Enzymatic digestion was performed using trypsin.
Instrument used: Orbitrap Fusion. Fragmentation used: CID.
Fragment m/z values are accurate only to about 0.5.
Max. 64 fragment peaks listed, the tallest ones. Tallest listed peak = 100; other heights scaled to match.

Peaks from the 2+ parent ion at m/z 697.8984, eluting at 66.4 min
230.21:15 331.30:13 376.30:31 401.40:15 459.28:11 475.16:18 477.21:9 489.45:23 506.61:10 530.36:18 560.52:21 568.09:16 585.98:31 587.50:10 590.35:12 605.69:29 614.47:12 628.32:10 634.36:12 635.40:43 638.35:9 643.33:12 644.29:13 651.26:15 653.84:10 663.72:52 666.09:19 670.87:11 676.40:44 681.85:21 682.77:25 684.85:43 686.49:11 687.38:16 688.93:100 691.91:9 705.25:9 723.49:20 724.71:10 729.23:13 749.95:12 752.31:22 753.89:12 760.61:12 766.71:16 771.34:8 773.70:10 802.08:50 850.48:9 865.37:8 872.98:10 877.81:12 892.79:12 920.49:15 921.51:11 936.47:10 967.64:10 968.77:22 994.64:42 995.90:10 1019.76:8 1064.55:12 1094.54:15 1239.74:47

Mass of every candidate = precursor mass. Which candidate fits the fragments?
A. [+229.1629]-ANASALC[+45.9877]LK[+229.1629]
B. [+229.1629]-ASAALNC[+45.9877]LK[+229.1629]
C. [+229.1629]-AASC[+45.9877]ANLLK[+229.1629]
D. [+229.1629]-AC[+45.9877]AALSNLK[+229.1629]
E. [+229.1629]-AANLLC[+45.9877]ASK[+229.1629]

It is B, [+229.1629]-ASAALNC[+45.9877]LK[+229.1629]. The b and y ions that match come to 6 for A, 11 for B, 6 for C, 5 for D and 3 for E.

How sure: 0.99
Fragment annotation:
376.30  y1
489.45  y2
638.35  y3
752.31  y4
865.37  y5
936.47  y6
1094.54  y8
459.28  b3
530.36  b4
643.33  b5
688.93  prec-18(2+)